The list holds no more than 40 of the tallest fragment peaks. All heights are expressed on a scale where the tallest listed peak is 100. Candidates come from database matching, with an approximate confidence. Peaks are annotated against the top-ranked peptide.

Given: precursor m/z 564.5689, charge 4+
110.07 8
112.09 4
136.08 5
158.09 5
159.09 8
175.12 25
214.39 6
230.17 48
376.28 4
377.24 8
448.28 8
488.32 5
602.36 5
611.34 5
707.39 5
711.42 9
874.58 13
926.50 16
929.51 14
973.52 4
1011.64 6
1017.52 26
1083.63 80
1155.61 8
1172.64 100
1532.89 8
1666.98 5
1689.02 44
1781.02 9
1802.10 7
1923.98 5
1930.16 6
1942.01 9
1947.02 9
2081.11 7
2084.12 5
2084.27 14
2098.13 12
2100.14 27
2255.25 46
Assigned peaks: {"y1": 175.12, "y7": 1172.64, "b1": 377.24, "b2": 448.28, "b3": 611.34, "b5": 1083.63, "b8": 1666.98, "b9": 1781.02, "y1-NH3": 158.09, "y5-NH3": 929.51, "y7-NH3": 1155.61, "precursor": 2255.25, "internal AYK(tmt)D": 707.39, "immonium R-NH3": 112.09, "immonium Y": 136.08, "immonium W": 159.09, "whole tag": 230.17}
Best candidate: (tmt)-FAYK(tmt)DPEK(tmt)NWNR, confident
Modifications: a TMT 6/10/11-plex tag on the N-terminus, a TMT 6/10/11-plex tag on K4 and a TMT 6/10/11-plex tag on K8
Chemical formula: C96[13C]12H162N23[15N]3O26
Error: -0.1 ppm
Matched intensity: 60%
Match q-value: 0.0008
Source protein: Structural maintenance of chromosomes protein 2 (SMC2, O95347)
Protein positions: 508-519
Organism: Homo sapiens
Observed mass: 2254.246 Da
Stretches of unproven order: K4-D5, P6-K8, W10-N11

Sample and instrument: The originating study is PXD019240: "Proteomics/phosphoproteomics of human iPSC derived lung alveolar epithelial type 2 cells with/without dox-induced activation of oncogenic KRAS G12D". Taxon: Homo sapiens. Sample details: strain: iPSC line with NKX2-1 GFP and SFTPC tdTomato reporters; material: iPSC-derived alveolar epithelial type 2 cells; genotype: doxycycline-inducible KRAS G12D in AAVS1; extract: whole proteome; tmt mix: doxycycline vs vehicle. The protease used was trypsin. Spectra from Q Exactive HF-X. Fragment m/z values are singly charged equivalents where a charge could be assigned, and as recorded otherwise.